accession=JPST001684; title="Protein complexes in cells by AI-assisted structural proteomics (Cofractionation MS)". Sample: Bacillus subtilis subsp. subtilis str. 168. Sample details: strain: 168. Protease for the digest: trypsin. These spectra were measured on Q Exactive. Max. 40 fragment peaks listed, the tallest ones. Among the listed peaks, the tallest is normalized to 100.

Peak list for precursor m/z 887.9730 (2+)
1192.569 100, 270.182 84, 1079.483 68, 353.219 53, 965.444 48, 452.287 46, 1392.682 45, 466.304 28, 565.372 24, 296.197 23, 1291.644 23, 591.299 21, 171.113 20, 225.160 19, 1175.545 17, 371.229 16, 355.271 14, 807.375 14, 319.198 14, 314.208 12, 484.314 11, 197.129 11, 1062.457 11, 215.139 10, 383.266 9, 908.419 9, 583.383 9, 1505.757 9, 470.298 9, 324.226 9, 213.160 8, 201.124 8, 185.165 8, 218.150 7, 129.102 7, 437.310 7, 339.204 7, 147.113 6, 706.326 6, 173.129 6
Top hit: IGVLTVLNGTTDE[+14.0157]ETAK, 45% or IGVLTVLNGTTDEE[+14.0157]TAK, 45%
Same sequence; the site is what is uncertain.
Protein's organism: Bacillus subtilis
Observed mass: 1773.931 Da
Peaks accounted for for the first candidate: y_1-H2O = 129.102, y_1 = 147.113, b_2 = 171.113, internal VL-CO = 185.165, internal LT-H2O = 197.129, y_2-NH3 = 201.124, internal VL = 213.160, internal LT = 215.139, y_2 = 218.150, b_3 = 270.182, internal VLT-H2O = 296.197, internal VLT = 314.208, y_3 = 319.198, a_4 = 355.271, internal GVLT = 371.229, b_4 = 383.266, b_5-H2O = 466.304, b_5 = 484.314, b_6-H2O = 565.372, b_6 = 583.383, y_5 = 591.299, y_6 = 706.326, y_7 = 807.375, y_8 = 908.419, y_9 = 965.444, y_10-NH3 = 1062.457, y_10 = 1079.483, y_11-NH3 = 1175.545, y_11 = 1192.569, y_12 = 1291.644, y_13 = 1392.682, y_14 = 1505.757